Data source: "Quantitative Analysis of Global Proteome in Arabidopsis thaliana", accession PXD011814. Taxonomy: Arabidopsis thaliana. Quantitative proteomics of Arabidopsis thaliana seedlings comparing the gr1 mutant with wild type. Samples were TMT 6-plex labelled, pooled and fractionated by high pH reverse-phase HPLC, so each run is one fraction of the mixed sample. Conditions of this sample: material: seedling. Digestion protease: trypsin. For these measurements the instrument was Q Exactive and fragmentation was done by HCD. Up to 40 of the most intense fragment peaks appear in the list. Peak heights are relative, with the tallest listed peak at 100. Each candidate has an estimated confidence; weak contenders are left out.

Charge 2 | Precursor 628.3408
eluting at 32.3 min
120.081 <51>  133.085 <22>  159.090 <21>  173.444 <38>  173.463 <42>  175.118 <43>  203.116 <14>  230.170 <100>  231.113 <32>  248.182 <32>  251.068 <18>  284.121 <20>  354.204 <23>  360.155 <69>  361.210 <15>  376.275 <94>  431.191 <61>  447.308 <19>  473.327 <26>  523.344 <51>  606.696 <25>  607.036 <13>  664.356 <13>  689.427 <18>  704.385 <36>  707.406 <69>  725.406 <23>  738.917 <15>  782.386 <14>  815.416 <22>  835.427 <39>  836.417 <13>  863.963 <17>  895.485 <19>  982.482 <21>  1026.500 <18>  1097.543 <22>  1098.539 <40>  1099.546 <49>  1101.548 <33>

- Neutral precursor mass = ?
  The m/z less the proton mass (1.00728), all multiplied by 2, is 1254.667 Da.

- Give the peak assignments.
  230.170 -> whole tag; 120.081 -> imm(F); 175.118 -> y1; 835.427 -> b5; 704.385 -> b4; 982.482 -> b6; 895.485 -> y7; 361.210 -> b1; 782.386 -> y6

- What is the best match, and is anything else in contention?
  (tmt)-MLTEMFVR (99%)

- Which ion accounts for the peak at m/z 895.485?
  The peak at m/z 895.485 belongs to y7, i.e. the last 7 residues (LTEMFVR), charge 1+.

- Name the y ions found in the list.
  y1, y6 and y7.

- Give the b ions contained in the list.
  b1, b4, b5 and b6.